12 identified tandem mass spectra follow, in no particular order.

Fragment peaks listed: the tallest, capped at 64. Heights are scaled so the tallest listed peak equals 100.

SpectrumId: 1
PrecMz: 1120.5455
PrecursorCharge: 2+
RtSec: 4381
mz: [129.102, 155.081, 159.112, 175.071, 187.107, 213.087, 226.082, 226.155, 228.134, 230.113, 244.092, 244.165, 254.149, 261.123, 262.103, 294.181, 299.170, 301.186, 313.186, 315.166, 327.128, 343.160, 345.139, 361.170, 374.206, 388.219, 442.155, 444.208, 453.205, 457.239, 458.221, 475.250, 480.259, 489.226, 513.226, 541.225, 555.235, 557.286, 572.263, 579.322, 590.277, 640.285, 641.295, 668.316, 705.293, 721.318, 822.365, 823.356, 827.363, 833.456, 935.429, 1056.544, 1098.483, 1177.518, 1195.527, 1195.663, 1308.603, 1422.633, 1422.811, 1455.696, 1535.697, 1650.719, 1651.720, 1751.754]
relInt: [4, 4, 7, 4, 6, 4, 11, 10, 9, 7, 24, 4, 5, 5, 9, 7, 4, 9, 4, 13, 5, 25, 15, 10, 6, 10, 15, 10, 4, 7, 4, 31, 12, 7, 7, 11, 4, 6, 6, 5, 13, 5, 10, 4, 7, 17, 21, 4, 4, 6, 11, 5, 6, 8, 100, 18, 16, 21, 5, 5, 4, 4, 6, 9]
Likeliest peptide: SSSVQTDINLPYLTMDSSGPK
Certainty: 99%
Other contenders: none in contention
Calculated monoisotopic mass: 2239.0678 Da; Source protein: Stress-70 protein, mitochondrial (HSPA9, P38646)
Ion assignments: 475.250 [y5], 343.160 [b4-H2O], 244.092 [b3-H2O], 822.365 [y8], 721.318 [y7], 345.139 [int. QTD], 315.166 [int. SVQ], 590.277 [b6], 361.170 [b4], 444.208 [int. VQTD], 388.219 [y4], 226.155 [y2-H2O], 262.103 [b3], 301.186 [y3], 489.226 [b5], 457.239 [y5-H2O], 572.263 [b6-H2O], 374.206 [int. LPY], 327.128 [int. QTD-H2O], 129.102 [y1-H2O], 244.165 [y2], 175.071 [b2], 458.221 [y5-NH3]

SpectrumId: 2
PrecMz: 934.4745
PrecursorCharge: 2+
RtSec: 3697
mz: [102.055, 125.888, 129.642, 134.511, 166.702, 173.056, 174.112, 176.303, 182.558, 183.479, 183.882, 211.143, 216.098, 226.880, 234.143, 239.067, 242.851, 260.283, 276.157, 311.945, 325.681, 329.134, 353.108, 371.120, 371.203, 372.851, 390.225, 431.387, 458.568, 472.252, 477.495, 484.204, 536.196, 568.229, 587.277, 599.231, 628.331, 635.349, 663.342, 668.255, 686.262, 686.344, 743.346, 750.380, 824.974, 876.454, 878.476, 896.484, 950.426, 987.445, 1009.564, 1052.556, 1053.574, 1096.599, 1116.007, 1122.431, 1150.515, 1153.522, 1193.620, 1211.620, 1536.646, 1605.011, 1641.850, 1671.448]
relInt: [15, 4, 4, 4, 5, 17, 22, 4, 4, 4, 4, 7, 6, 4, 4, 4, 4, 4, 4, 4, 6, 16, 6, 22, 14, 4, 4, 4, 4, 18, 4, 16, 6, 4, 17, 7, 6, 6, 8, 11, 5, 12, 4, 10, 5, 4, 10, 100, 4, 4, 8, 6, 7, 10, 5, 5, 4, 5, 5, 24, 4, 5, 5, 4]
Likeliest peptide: (carb)-RETNLDSLPLVDTHSK
Certainty: 90%
Other contenders: none in contention
Calculated monoisotopic mass: 1866.9436 Da; Source protein: Vimentin (VIM, P08670)
Ion assignments: 896.484 [y8], 1211.620 [y11], 472.252 [y4], 587.277 [y5], 102.055 [immonium E], 371.203 [y3], 686.344 [y6], 1096.599 [y10], 878.476 [y8-H2O], 663.342 [int. PLVDTH], 1009.564 [y9], 1193.620 [y11-H2O], 234.143 [y2]

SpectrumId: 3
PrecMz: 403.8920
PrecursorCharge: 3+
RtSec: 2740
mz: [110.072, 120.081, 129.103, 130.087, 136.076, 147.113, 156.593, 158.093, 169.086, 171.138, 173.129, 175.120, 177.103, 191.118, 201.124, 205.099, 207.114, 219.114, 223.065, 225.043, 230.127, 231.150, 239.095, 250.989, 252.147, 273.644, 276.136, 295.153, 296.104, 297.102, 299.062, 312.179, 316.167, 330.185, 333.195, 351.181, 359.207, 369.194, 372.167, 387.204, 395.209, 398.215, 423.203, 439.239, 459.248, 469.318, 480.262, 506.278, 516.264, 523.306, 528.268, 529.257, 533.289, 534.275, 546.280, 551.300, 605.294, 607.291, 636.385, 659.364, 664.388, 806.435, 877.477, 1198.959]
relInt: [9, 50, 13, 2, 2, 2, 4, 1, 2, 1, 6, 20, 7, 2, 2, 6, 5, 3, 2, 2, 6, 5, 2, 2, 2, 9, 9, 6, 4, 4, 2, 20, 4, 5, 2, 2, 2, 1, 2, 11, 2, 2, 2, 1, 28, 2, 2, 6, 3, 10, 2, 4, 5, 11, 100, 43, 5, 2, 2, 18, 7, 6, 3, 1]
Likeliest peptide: KGFAFISFHR
Certainty: 99%
Other contenders: none in contention
Calculated monoisotopic mass: 1208.6455 Da; Source protein: Eukaryotic translation initiation factor 3 subunit G (EIF3G, O75821)
Ion assignments: 546.280 [y4], 120.081 [immonium F], 551.300 [b5], 459.248 [y3], 175.120 [y1], 312.179 [y2], 659.364 [y5], 387.204 [b4-NH3], 534.275 [b5-NH3], 523.306 [a5], 276.136 [int. GFA], 273.644 [y4++], 110.072 [immonium H], 664.388 [b6], 177.103 [int. GF-CO], 205.099 [int. GF], 230.127 [y3++], 806.435 [y6], 295.153 [y2-NH3], 173.129 [int. IS-CO], 330.185 [y5++], 533.289 [b5-H2O], 316.167 [b3-NH3], 529.257 [y4-NH3], 156.593 [y2++], 219.114 [int. FA], 877.477 [y7], 395.209 [y6-NH3++], 191.118 [int. FA-CO], 398.215 [parent-NH3+++], 528.268 [y4-H2O], 333.195 [b3], 372.167 [int. SFH], 201.124 [int. IS], 636.385 [a6], 423.203 [int. GFAF], 439.239 [y7++], 158.093 [y1-NH3]

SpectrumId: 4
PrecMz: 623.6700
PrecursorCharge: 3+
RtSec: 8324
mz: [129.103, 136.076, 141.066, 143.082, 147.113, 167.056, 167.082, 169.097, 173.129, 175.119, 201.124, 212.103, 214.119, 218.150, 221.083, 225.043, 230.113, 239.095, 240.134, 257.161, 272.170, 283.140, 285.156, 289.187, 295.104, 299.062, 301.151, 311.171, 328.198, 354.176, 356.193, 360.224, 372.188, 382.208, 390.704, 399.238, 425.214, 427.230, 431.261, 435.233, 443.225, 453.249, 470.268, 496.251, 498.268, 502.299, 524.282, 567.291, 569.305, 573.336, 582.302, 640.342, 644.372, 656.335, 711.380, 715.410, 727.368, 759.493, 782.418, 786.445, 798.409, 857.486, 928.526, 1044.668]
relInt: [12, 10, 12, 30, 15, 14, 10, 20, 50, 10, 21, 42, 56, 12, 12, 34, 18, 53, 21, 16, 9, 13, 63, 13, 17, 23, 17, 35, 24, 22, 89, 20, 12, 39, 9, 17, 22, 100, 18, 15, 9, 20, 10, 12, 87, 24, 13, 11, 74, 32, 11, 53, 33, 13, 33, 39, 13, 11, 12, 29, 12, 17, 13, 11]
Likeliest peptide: (ac)-TGGVSAAAAAAAAAAAAARQAK
Certainty: 90%
Other contenders: none in contention
Calculated monoisotopic mass: 1867.9864 Da
Ion assignments: 715.410 [y7], 644.372 [y6], 573.336 [y5], 786.445 [y8], 502.299 [y4], 201.124 [y2-NH3], 230.113 [a3], 857.486 [y9], 147.113 [y1], 928.526 [y10], 218.150 [y2]

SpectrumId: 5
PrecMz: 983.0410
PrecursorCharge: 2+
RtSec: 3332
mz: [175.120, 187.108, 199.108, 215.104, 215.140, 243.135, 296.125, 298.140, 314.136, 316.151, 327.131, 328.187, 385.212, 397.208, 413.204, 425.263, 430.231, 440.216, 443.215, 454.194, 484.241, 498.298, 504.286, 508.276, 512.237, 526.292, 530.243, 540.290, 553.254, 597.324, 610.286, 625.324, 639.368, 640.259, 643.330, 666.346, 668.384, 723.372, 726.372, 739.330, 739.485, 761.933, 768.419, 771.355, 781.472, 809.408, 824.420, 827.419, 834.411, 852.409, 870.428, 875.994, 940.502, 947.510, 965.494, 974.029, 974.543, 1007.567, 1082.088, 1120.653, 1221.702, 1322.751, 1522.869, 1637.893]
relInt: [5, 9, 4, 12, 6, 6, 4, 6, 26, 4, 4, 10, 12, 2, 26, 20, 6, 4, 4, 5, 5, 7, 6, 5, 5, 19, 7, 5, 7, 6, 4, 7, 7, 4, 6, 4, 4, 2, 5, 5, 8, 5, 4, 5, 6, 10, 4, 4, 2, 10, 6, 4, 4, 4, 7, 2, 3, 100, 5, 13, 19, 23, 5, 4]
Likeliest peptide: DVLDSLTTIPELKDHLR
Certainty: 99%
Other contenders: none in contention
Calculated monoisotopic mass: 1964.0579 Da; Source protein: Fermitin family homolog 3 (FERMT3, Q86UX7)
Ion assignments: 1007.567 [y8], 1322.751 [y11], 425.263 [y3], 1221.702 [y10], 1120.653 [y9], 215.104 [b2], 328.187 [b3], 187.108 [a2], 625.324 [b6-H2O], 530.243 [b5], 215.140 [int. LT], 298.140 [int. LDS-H2O], 781.472 [y6], 643.330 [b6], 504.286 [y8++], 243.135 [int. EL], 1522.869 [y13], 726.372 [b7-H2O], 540.290 [y4], 512.237 [b5-H2O], 761.933 [y13++], 175.120 [y1], 316.151 [int. LDS], 827.419 [b8-H2O], 1637.893 [y14], 668.384 [y5], 443.215 [b4], 940.502 [b9-H2O], 875.994 [y15++], 974.029 [parent-H2O++]

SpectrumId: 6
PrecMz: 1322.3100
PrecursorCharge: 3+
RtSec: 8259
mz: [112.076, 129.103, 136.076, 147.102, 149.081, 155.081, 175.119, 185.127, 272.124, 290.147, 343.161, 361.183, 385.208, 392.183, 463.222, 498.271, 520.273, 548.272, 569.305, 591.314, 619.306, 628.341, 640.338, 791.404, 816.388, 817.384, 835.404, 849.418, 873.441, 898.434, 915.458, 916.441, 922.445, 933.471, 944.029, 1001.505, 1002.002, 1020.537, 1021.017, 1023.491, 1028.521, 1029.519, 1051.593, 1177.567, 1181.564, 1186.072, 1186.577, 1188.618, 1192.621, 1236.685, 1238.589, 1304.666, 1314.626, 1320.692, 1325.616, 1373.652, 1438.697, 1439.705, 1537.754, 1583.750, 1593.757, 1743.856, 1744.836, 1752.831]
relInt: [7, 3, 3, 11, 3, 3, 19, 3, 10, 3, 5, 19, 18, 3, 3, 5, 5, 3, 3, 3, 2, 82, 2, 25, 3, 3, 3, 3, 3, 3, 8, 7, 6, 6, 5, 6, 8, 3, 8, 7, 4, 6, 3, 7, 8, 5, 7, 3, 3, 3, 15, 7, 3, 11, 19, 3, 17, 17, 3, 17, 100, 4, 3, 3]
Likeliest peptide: (ac)-TFNSIMKC(cam)DVDIRKDLYANTVLSGGTTMYPGIADR
Certainty: 90%
Other contenders: none in contention
Calculated monoisotopic mass: 3963.9169 Da
Ion assignments: 628.341 [y6], 791.404 [y7], 1325.616 [y13], 361.183 [y3], 175.119 [y1], 1439.705 [y14 isotope], 1438.697 [y14], 1238.589 [y12], 1181.564 [y11], 1023.491 [y9], 922.445 [y8], 520.273 [int. KDLY], 290.147 [y2], 136.076 [immonium Y], 1537.754 [y15], 392.183 [int. DLY], 463.222 [int. DLYA]

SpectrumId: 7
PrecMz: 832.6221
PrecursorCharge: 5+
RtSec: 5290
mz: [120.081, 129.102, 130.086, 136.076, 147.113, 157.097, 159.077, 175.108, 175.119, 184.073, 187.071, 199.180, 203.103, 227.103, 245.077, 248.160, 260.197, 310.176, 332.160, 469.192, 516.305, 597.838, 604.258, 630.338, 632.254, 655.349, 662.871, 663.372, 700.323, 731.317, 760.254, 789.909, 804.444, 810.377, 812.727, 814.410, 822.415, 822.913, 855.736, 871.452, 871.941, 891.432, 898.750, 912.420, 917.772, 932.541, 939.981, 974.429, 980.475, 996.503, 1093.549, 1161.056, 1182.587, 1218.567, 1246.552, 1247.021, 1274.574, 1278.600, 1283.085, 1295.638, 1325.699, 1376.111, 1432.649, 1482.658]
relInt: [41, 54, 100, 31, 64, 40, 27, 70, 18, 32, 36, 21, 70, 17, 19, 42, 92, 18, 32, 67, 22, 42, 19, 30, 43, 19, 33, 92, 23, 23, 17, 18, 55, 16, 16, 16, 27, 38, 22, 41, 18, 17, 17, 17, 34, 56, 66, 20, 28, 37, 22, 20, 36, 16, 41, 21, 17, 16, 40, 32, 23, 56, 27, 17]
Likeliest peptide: TTFVNHPQVSALLGEEDEEALHYLTRVEVTEFEDIK
Certainty: 90%
Other contenders: none in contention
Calculated monoisotopic mass: 4158.0433 Da; Source protein: Protein SET (SET, Q01105)
Ion assignments: 130.086 [y1-NH3], 260.197 [y2], 203.103 [b2], 175.108 [a2], 939.981 [y15++], 147.113 [y1], 129.102 [y1-H2O], 120.081 [immonium F], 871.452 [y14++], 1182.587 [b11], 917.772 [y23+++], 332.160 [b3-H2O], 136.076 [immonium Y], 980.475 [y8], 855.736 [y21+++], 1093.549 [b29+++], 789.909 [y13++], 898.750 [y22+++], 812.727 [y20+++]

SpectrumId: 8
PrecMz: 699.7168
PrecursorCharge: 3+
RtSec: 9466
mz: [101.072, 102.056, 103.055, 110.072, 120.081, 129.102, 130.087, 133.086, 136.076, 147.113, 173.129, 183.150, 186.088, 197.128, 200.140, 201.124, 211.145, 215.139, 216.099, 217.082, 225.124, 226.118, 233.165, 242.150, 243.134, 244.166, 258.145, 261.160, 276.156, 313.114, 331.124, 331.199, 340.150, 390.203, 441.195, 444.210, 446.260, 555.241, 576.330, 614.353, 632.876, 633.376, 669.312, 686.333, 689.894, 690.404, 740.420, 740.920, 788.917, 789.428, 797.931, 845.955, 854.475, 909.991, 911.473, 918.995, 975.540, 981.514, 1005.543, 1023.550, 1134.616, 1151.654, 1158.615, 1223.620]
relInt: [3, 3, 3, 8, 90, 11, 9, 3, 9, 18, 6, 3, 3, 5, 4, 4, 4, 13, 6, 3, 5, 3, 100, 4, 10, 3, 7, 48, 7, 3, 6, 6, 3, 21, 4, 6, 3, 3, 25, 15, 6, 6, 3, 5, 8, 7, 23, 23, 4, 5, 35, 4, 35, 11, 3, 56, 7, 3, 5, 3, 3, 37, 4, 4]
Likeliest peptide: FLELDTNLPANRVPAGLEK
Certainty: 99%
Other contenders: none in contention
Calculated monoisotopic mass: 2096.1266 Da
Ion assignments: 233.165 [a2], 120.081 [immonium F], 918.995 [y17++], 261.160 [b2], 1151.654 [y11], 854.475 [y16++], 797.931 [y15++], 576.330 [y11++], 740.920 [y14++ isotope], 740.420 [y14++], 390.203 [b3], 147.113 [y1], 614.353 [y6], 215.139 [int. LE-CO], 129.102 [y1-H2O], 909.991 [y17-H2O++], 243.134 [int. LE], 130.087 [y1-NH3], 689.894 [y13++], 276.156 [y2], 975.540 [y18++], 258.145 [y2-H2O], 633.376 [y12++ isotope], 632.876 [y12++], 331.124 [int. DTN], 444.210 [int. LDTN], 216.099 [int. TN], 225.124 [int. LE-H2O], 197.128 [int. VP], 242.150 [int. AGL], 845.955 [b16-H2O++], 211.145 [int. LP], 102.056 [immonium E], 183.150 [int. LP-CO], 313.114 [int. DTN-H2O], 226.118 [int. PAG], 217.082 [int. DT], 186.088 [int. AN], 446.260 [y4]

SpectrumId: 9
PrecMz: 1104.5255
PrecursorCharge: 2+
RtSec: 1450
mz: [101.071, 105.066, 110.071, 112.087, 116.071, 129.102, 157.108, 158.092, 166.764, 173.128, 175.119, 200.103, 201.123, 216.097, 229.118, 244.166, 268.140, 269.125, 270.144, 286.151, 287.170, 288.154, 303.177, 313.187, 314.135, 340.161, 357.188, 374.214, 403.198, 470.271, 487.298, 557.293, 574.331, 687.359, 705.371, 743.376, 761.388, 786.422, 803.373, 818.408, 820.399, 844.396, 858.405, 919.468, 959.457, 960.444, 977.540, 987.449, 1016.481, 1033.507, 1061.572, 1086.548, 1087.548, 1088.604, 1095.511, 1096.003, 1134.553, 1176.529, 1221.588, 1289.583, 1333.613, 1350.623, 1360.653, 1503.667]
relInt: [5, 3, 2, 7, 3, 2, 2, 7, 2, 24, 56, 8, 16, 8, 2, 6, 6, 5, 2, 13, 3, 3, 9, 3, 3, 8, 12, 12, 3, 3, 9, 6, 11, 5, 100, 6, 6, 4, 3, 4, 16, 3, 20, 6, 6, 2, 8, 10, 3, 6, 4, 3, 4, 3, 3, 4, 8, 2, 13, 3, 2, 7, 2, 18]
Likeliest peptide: SLSQGNRDESTNVDMSLAQR
Certainty: 99%
Other contenders: none in contention
Calculated monoisotopic mass: 2207.0237 Da; Source protein: Annexin A11 (ANXA11, P50995)
Ion assignments: 705.371 [y6], 175.119 [y1], 173.128 [a2], 858.405 [b8], 1503.667 [b14], 820.399 [y7], 201.123 [b2], 1221.588 [y11], 286.151 [y2-NH3], 374.214 [y3], 357.188 [y3-NH3], 574.331 [y5], 987.449 [b9], 487.298 [y4], 303.177 [y2], 216.097 [int. SQ], 200.103 [int. AQ], 1134.553 [y10], 158.092 [y1-NH3], 1350.623 [y12], 112.087 [immonium R-NH3], 743.376 [b7], 1033.507 [y9], 919.468 [y8], 959.457 [a9], 101.071 [immonium Q], 687.359 [y6-H2O], 1096.003 [parent-NH3++], 803.373 [y7-NH3], 1016.481 [y9-NH3], 470.271 [y4-NH3], 288.154 [b3], 313.187 [int. LAQ], 1095.511 [parent-H2O++], 403.198 [int. MSLA], 157.108 [y1-H2O], 270.144 [b3-H2O], 1333.613 [y12-NH3]

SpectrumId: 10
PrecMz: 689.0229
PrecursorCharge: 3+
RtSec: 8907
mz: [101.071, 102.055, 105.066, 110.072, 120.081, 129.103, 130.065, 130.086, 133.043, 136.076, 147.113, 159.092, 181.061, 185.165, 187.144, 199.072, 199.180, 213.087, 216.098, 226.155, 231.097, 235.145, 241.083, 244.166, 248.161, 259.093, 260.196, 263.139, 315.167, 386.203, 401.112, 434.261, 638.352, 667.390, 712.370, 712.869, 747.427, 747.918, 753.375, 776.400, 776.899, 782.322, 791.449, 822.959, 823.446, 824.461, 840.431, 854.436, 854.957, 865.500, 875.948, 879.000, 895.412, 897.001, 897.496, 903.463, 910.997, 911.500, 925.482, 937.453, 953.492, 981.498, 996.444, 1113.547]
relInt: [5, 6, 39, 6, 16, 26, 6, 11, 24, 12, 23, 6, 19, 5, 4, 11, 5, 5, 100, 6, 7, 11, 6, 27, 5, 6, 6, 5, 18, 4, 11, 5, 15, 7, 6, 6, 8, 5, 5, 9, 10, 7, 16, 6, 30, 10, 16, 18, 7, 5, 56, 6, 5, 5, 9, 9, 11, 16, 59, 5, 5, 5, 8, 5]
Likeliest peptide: SQVAQQARGWVTDGFSSLK
Certainty: 99%
Other contenders: none in contention
Calculated monoisotopic mass: 2064.0389 Da; Source protein: Apolipoprotein C-III (APOC3, P02656)
Ion assignments: 216.098 [b2], 925.482 [y17++], 875.948 [y16++], 129.103 [y1-H2O], 147.113 [y1], 315.167 [b3], 840.431 [y15++], 120.081 [immonium F], 638.352 [y6], 130.086 [y1-NH3], 199.072 [b2-NH3], 776.899 [y14++ isotope], 776.400 [y14++], 712.869 [y13++ isotope], 159.092 [immonium W], 260.196 [y2], 712.370 [y13++], 434.261 [y4], 953.492 [y9], 753.375 [y7], 101.071 [immonium Q], 386.203 [b4]

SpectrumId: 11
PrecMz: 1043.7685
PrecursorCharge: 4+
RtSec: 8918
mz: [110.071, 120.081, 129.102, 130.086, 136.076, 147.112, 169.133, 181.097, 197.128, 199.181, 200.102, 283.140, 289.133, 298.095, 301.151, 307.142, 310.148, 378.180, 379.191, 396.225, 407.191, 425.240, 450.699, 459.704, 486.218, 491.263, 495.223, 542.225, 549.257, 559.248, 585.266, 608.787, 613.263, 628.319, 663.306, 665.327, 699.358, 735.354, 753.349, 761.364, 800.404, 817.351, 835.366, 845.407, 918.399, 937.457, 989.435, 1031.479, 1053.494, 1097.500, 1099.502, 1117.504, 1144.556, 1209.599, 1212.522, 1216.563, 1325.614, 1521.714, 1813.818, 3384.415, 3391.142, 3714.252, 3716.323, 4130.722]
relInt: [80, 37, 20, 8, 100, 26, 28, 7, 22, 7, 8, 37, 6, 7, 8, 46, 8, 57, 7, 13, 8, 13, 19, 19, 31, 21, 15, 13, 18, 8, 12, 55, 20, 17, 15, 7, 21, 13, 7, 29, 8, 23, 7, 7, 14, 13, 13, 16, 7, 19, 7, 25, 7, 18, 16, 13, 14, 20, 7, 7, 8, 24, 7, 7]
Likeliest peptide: PPM(ox)EAAGFTAQVIILNHPGQISAGYAPVLDC(cam)HTAHIAC(cam)K
Certainty: 99%
Other contenders: none in contention
Calculated monoisotopic mass: 4171.0442 Da; Source protein: Elongation factor 1-alpha 1 (EEF1A1, P68104)
Ion assignments: 136.076 [immonium Y], 110.071 [immonium H], 378.180 [y3], 307.142 [y2], 283.140 [int. PGQ], 120.081 [immonium F], 761.364 [y13++], 169.133 [int. PV-CO], 147.112 [y1], 1117.504 [b11], 817.351 [b8], 197.128 [int. PV], 491.263 [y4], 699.358 [y6], 613.263 [b6], 129.102 [y1-H2O], 1521.714 [y13], 1097.500 [y9], 549.257 [y9++], 628.319 [y5], 1212.522 [y10], 663.306 [y11++], 918.399 [b9], 1325.614 [y11], 989.435 [b10], 1216.563 [b12], 396.225 [int. PGQI], 542.225 [b5], 425.240 [int. PVLD], 937.457 [y8], 585.266 [a6], 130.086 [y1-NH3], 407.191 [b4-CH4SO], 301.151 [int. TAQ], 310.148 [int. HTA], 800.404 [y7], 200.102 [int. AQ], 1053.494 [b11-CH4SO], 753.349 [b8-CH4SO], 298.095 [int. C(cam)H], 289.133 [y2-H2O]

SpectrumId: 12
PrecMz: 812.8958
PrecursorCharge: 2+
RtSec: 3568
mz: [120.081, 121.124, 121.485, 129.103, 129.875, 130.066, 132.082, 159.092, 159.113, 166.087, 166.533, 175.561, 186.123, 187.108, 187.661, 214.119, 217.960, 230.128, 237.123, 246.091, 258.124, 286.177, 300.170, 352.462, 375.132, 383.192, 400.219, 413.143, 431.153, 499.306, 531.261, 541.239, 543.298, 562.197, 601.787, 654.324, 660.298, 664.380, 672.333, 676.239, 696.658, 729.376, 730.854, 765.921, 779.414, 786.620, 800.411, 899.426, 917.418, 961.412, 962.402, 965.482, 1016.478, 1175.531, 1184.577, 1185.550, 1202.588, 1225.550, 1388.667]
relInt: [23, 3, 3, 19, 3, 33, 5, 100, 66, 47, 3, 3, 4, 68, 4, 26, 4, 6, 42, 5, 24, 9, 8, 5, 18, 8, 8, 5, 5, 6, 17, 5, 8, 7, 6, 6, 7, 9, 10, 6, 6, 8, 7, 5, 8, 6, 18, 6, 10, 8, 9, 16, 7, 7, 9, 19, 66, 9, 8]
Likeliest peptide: SVVNMEWDKIWAF
Certainty: 99%
Other contenders: none in contention
Calculated monoisotopic mass: 1623.7755 Da; Source protein: Bifunctional glutamate/proline--tRNA ligase (EPRS1, P07814)
Ion assignments: 159.092 [immonium W], 187.108 [b2], 1202.588 [b10], 159.113 [a2], 166.087 [y1], 237.123 [y2], 214.119 [int. VN], 258.124 [int. WA], 120.081 [immonium F], 1185.550 [b10-NH3], 375.132 [int. NME], 531.261 [b5], 965.482 [y7], 1184.577 [b10-H2O], 286.177 [b3], 664.380 [y5], 779.414 [y6], 961.412 [b8], 1388.667 [b11], 383.192 [b4-NH3], 400.219 [b4], 300.170 [int. IW], 660.298 [b6], 562.197 [int. MEWD], 230.128 [int. WA-CO], 499.306 [int. KIWA], 431.153 [int. EWD], 413.143 [int. EWD-H2O], 246.091 [int. NM], 186.123 [int. VN-CO]

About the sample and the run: The biological material was derived from Homo sapiens. Acquired with HCD fragmentation.